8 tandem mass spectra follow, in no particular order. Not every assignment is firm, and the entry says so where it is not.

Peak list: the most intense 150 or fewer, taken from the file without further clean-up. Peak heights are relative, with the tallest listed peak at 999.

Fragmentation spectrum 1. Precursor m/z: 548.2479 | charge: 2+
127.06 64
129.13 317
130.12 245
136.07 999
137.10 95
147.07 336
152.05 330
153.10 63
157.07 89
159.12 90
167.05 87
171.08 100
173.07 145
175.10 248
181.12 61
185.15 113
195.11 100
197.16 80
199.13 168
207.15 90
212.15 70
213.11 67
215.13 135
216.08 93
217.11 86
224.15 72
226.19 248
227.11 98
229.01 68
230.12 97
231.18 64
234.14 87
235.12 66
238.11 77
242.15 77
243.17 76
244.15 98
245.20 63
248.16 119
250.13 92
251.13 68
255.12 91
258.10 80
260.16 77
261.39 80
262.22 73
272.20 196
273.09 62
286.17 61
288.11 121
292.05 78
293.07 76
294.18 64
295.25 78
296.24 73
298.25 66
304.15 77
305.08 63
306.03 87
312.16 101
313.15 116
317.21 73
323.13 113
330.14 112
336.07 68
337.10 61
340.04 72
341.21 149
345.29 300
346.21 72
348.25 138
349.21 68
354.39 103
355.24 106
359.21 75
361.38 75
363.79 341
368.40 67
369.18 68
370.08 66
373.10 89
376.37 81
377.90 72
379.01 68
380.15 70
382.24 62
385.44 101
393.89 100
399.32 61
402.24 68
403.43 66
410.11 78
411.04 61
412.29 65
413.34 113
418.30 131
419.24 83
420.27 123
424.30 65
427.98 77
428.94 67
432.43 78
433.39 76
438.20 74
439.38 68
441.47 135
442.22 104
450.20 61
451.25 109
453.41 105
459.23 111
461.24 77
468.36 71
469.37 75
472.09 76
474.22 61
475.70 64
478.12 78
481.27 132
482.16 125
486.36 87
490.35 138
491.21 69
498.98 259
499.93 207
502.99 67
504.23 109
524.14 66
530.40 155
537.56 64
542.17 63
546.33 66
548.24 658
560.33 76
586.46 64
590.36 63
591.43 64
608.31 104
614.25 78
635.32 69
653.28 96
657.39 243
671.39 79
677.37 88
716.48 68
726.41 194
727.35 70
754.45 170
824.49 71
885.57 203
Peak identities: y1 at 147.07 | y2 at 248.16 | y3 at 345.29 | y4 at 459.23 | y5 at 560.33 | y6 at 657.39 | b2 at 173.07 | b3 at 272.20 | y1-H2O at 129.13 | y7-H3PO4 at 726.41 | y7-H3PO4^2+ at 363.79 | b3-NH3 at 255.12 | b4-H3PO4 at 341.21 | b5-H3PO4 at 438.20 | b7-H3PO4 at 653.28 | a3 at 244.15 | y7-H3PO4 isotope at 727.35
Putative peptide: N[+0.9840]GVS[+79.9663]PTNPTK
Confidence: 45%
Close rivals: NGVS[+79.9663]PTNPTK with an M+1 precursor (40%)
Protein match: Disabled homolog 2-interacting protein (Dab2ip, Q3UHC7)

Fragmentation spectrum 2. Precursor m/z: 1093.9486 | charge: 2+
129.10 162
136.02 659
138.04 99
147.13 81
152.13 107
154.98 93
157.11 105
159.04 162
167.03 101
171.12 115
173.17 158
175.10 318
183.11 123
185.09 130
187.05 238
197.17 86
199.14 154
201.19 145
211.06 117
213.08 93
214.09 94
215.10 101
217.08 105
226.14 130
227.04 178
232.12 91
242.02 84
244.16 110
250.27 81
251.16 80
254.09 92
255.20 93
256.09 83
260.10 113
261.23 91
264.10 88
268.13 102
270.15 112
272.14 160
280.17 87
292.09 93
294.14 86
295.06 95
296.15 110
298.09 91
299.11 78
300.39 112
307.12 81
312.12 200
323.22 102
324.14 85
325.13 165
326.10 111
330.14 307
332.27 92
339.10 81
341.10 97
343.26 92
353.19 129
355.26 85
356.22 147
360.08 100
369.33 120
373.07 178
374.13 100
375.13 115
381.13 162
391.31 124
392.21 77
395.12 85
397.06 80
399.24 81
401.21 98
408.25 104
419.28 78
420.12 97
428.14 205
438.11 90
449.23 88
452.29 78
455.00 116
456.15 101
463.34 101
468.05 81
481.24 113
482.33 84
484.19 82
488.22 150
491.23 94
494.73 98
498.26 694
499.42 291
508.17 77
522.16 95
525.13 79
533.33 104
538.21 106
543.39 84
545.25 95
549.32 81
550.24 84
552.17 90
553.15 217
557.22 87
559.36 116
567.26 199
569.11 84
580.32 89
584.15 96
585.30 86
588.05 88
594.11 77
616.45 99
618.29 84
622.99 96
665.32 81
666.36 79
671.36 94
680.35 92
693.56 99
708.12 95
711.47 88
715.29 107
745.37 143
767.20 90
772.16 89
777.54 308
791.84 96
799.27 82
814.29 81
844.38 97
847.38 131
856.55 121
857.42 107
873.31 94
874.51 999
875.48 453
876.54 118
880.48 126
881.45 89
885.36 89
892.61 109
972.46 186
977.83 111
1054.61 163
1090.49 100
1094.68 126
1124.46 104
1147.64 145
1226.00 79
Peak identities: y1 at 175.10 | y3 at 401.21 | y4 at 498.26 | y5 at 665.32 | y8 at 972.46 | b2 at 187.05 | b6 at 559.36 | y1-H2O at 157.11 | y4-NH3 at 481.24 | y5-H3PO4 at 567.26 | y6-H3PO4 at 680.35 | y7-H3PO4 at 777.54 | y8-H3PO4 at 874.51 | y10-H3PO4 at 1090.49 | y11-H3PO4 at 1147.64 | b9-H3PO4 at 844.38 | a2 at 159.04 | a3 at 272.14 | y4 isotope at 499.42
Putative peptide: SVLSGDDS[+79.9663]TGSEPPLS[+79.9663]PPER
Confidence: 40%
Close rivals: SVLSGDDST[+79.9663]GSEPPLS[+79.9663]PPER (30%); SVLS[+79.9663]GDDSTGSEPPLS[+79.9663]PPER (25%)
Protein match: Voltage-gated potassium channel KCNC2 (Kcnc2, Q14B80)

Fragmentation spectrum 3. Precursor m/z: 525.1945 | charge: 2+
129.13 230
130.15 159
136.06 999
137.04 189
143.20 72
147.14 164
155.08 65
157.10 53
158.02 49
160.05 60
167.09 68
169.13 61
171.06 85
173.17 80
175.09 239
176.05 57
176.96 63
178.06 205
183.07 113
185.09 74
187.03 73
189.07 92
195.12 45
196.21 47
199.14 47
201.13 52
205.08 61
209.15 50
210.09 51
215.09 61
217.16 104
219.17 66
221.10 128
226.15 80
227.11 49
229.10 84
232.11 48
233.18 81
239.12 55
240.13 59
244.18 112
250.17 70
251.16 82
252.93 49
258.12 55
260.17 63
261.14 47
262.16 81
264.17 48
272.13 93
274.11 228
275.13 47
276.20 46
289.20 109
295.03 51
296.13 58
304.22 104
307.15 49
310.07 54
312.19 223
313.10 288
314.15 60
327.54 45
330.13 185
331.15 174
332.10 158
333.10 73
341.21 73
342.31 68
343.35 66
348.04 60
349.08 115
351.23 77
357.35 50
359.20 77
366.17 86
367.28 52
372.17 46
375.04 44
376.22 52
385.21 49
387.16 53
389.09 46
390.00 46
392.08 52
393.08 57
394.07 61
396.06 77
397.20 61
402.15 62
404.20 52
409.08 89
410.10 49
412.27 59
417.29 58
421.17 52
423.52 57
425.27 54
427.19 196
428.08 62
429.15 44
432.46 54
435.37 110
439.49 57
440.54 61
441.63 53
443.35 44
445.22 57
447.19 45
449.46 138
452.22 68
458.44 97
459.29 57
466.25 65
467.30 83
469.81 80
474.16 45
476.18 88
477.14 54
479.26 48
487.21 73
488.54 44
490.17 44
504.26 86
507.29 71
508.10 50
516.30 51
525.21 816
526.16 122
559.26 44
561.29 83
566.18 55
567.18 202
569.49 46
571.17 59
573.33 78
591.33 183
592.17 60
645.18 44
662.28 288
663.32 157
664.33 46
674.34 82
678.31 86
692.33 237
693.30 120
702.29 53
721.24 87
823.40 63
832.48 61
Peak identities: none made
Putative peptide: none found

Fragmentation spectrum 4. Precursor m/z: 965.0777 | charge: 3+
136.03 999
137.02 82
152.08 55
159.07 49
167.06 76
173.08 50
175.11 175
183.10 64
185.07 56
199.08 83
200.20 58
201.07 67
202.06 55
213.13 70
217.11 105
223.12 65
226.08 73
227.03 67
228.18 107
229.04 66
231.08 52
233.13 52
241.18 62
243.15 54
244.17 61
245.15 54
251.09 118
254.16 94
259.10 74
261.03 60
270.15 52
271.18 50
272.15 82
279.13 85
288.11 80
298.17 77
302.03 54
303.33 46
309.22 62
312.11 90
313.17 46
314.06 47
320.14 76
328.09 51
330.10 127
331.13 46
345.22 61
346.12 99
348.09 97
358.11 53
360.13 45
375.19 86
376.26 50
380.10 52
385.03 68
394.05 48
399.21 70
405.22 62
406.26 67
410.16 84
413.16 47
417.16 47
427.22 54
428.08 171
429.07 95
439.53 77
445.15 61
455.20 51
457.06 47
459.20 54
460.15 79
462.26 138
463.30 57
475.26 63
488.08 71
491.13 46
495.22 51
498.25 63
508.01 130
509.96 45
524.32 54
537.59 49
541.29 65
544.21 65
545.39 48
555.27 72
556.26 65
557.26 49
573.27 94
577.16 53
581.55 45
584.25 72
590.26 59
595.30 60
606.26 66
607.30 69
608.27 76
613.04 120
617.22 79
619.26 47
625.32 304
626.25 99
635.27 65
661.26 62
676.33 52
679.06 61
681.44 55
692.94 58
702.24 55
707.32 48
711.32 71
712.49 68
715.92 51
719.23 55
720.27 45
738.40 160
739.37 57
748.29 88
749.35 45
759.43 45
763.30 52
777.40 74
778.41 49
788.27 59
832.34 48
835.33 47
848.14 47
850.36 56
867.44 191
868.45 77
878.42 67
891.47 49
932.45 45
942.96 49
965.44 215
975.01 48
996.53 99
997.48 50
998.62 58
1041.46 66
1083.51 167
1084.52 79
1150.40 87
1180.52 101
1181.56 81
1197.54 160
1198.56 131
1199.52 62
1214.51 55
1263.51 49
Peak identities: y1 at 175.11 | y2 at 288.11 | y3 at 375.19 | y4 at 462.26 | y5 at 625.32 | y6 at 738.40 | y7 at 867.44 | y8 at 996.53 | y9 at 1083.51 | y10 at 1197.54 | b2 at 251.09 | y5-H2O at 607.30 | y10-NH3 at 1180.52 | b2-H2O at 233.13 | b3-H3PO4 at 320.14 | b4-H3PO4 at 417.16 | b6-H3PO4 at 635.27 | b7-H3PO4 at 748.29 | a2 at 223.12 | Imm-Y at 136.03 | y4 isotope at 463.30 | y5 isotope at 626.25 | y6 isotope at 739.37 | b7-H3PO4 isotope at 749.35 | y7 isotope at 868.45 | y8 isotope at 997.48 | y9 isotope at 1084.52 | y10-NH3 isotope at 1181.56 | y10 isotope at 1198.56
Putative peptide: SYS[+79.9663]PSMLDYDTENLNSEEIYSSLR
Confidence: 85%
Close rivals: SYSPS[+79.9663]MLDYDTENLNSEEIYSSLR (10%)
Intensity explained: 33%
Bonds covered: 11 of 23
Protein match: CLIP-associating protein 1 (Clasp1, Q80TV8)

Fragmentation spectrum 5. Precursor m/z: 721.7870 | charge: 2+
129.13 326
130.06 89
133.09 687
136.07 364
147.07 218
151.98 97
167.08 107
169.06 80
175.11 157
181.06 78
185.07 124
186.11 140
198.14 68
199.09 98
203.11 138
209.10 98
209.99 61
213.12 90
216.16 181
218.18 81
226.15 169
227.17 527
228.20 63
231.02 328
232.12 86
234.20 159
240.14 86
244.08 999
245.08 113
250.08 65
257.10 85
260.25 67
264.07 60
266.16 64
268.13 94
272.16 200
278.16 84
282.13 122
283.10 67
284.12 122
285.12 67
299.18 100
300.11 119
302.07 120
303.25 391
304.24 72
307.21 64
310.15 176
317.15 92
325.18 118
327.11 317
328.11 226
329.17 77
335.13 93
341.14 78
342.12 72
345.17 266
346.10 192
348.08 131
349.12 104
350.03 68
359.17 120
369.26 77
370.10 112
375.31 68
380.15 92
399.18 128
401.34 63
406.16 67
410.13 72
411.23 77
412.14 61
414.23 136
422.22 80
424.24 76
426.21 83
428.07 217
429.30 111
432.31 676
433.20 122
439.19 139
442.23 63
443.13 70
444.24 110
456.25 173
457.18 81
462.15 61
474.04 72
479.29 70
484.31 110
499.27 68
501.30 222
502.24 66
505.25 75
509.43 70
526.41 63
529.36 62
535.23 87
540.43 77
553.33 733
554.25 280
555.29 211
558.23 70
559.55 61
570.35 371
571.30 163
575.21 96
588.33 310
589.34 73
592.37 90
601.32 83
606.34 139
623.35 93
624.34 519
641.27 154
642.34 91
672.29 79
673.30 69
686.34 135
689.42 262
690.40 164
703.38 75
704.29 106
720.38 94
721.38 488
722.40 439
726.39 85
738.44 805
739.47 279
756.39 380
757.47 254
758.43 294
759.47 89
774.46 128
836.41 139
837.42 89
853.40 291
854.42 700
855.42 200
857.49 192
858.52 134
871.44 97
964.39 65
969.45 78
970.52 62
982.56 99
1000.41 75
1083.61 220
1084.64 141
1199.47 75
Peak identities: y1 at 147.07 | y2 at 234.20 | y4 at 432.31 | y8 at 854.42 | y9 at 969.45 | y11 at 1199.47 | b2 at 244.08 | b3 at 345.17 | y1-H2O at 129.13 | y5-H3PO4 at 501.30 | y6-H3PO4 at 588.33 | y8-H3PO4 at 756.39 | y8-H2O at 836.41 | y9-H3PO4 at 871.44 | y10-H3PO4 at 1000.41 | b2-H2O at 226.15 | b2-NH3 at 227.17 | b3-H2O at 327.11 | b4-H2O at 456.25 | a3 at 317.15 | a2 or y2-H2O at 216.16 | y6 or b6 at 686.34 | y4 isotope at 433.20 | y5-H3PO4 isotope at 502.24 | y8 isotope at 855.42 | y9 isotope at 970.52
Putative peptide: DQTEDPASS[+79.9663]PTSK
Confidence: 90%
Intensity explained: 28%
Bonds covered: 7 of 12
Protein match: Transmembrane protein 132E (Tmem132e, Q6IEE6)

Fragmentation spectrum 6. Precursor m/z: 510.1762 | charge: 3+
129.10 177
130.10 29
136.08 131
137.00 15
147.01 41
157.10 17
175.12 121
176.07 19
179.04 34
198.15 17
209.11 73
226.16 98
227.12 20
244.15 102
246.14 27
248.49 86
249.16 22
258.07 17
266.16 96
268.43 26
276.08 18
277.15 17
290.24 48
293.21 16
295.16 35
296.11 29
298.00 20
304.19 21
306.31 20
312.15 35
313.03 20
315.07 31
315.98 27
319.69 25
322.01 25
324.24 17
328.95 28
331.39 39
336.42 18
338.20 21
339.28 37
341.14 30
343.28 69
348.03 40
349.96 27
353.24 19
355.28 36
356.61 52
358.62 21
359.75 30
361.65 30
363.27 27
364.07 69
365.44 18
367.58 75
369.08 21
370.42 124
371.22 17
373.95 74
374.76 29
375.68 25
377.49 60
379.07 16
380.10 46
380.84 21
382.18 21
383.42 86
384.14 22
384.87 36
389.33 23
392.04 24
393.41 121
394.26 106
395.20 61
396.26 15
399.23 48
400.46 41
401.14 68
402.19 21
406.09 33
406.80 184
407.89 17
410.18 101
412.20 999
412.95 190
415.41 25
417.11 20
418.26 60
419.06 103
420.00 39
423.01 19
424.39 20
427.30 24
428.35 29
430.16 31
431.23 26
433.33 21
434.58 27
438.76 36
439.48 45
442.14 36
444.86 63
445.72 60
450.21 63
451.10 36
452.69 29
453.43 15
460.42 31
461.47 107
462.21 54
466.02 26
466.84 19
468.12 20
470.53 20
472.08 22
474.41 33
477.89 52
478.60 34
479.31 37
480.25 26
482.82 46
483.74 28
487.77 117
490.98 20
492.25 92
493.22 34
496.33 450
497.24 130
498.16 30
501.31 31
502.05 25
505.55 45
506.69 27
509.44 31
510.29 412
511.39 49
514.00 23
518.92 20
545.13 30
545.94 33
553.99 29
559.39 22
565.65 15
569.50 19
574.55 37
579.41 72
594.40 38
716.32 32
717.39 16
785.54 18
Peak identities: y1 at 175.12 | y2 at 312.15 | y4 at 496.33 | b2 at 244.15 | b9^3+ at 406.80 | y4 isotope at 497.24
Putative peptide: DKS[+79.9663]HS[+79.9663]HT[+79.9663]PSHR
Confidence: 99%
Intensity explained: 12%
Bonds covered: 4 of 10
Protein match: Serine/arginine repetitive matrix protein 2 (Srrm2, Q8BTI8)

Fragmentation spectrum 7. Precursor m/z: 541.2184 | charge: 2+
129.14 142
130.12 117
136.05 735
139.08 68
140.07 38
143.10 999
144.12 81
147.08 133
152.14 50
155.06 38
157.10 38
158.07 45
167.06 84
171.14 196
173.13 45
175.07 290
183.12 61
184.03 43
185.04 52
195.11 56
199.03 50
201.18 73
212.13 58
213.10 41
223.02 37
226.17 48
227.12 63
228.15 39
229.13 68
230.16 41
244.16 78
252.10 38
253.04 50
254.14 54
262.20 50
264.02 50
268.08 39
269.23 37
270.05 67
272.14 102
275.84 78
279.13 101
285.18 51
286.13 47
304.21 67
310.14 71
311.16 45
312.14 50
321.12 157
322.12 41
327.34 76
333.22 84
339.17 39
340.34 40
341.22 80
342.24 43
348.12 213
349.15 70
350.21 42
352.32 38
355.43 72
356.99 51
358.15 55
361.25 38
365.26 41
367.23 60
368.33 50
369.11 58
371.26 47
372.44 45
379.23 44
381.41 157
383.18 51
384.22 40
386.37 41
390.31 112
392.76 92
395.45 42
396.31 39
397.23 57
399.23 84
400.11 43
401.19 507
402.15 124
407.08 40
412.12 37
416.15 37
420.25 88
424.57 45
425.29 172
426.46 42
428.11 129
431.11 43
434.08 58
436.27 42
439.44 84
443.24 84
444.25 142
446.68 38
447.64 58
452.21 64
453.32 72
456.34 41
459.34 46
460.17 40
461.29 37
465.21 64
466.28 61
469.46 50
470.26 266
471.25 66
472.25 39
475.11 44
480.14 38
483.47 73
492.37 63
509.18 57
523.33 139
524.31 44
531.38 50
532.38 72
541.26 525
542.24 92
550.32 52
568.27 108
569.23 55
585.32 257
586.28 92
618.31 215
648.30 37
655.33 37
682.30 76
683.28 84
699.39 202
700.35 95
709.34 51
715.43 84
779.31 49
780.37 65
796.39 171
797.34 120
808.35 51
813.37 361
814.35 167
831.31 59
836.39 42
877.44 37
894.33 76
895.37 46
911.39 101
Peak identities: y1 at 175.07 | y2 at 304.21 | y3 at 401.19 | y4 at 568.27 | y5 at 683.28 | y7 at 911.39 | b2 at 171.14 | b3 at 285.18 | b4 at 399.23 | y4-H3PO4 at 470.26 | y5-H3PO4 at 585.32 | y6-H3PO4 at 699.39 | y7-H3PO4 at 813.37 | a2 at 143.10 | y3 isotope at 402.15 | y4-H3PO4 isotope at 471.25 | y5-H3PO4 isotope at 586.28 | y6-H3PO4 isotope at 700.35 | y7-H3PO4 isotope at 814.35
Putative peptide: GLNNDS[+79.9663]PER
Confidence: 99%
Intensity explained: 30%
Bonds covered: 7 of 8
Protein match: SLIT-ROBO Rho GTPase-activating protein 1 (Srgap1, Q91Z69)

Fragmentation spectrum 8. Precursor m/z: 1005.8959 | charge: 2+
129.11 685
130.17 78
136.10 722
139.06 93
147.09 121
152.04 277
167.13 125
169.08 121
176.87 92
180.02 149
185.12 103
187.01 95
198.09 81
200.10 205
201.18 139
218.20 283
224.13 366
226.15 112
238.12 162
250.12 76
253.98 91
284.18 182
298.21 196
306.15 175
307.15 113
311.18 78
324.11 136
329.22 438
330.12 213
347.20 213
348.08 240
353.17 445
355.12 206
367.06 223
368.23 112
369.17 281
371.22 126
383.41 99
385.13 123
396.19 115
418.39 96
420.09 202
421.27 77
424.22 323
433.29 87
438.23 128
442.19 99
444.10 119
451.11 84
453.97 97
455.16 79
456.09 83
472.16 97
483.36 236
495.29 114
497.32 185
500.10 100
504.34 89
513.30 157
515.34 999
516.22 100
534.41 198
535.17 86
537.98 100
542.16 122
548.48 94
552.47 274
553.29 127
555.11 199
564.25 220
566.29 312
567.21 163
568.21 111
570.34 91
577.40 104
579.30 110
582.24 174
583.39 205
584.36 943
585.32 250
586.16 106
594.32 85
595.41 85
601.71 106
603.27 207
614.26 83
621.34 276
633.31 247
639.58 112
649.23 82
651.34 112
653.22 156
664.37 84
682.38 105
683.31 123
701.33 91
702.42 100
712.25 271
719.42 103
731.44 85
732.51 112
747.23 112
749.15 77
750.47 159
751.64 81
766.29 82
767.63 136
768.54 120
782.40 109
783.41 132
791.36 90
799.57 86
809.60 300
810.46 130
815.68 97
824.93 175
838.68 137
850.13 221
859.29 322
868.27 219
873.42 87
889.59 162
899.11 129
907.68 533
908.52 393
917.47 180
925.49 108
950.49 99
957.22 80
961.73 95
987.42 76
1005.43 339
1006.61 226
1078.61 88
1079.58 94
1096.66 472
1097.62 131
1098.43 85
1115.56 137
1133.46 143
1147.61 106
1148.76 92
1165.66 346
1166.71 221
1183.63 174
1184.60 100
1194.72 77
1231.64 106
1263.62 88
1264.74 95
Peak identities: y1 at 147.09 | y2 at 218.20 | y3 at 347.20 | y4 at 418.39 | y5 at 515.34 | y6 at 682.38 | y11 at 1194.72 | b4 at 451.11 | b13^2+ at 749.15 | y1-H2O at 129.11 | y2-H2O at 200.10 | y6-H3PO4 at 584.36 | y8-H3PO4 at 783.41 | y11-H3PO4 at 1096.66 | y12-H3PO4 at 1263.62 | b2-H3PO4 at 167.13 | b3-H3PO4 at 224.13 | b4-H3PO4 at 353.17 | b5-H3PO4 at 424.22 | b6-NH3 at 633.31 | b7-H3PO4 at 719.42 | y5 isotope at 516.22 | y6-H3PO4 isotope at 585.32
Putative peptide: S[+79.9663]PGEAKS[+79.9663]PSEAKS[+79.9663]PAEAK
Confidence: 95%
Intensity explained: 25%
Bonds covered: 8 of 17
Protein match: Neurofilament heavy polypeptide (Nefh, P19246)

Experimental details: Sample from Mus musculus. Acquisition instrument: Orbitrap Fusion Lumos. The fragment scans are low resolution (about ±0.5 m/z).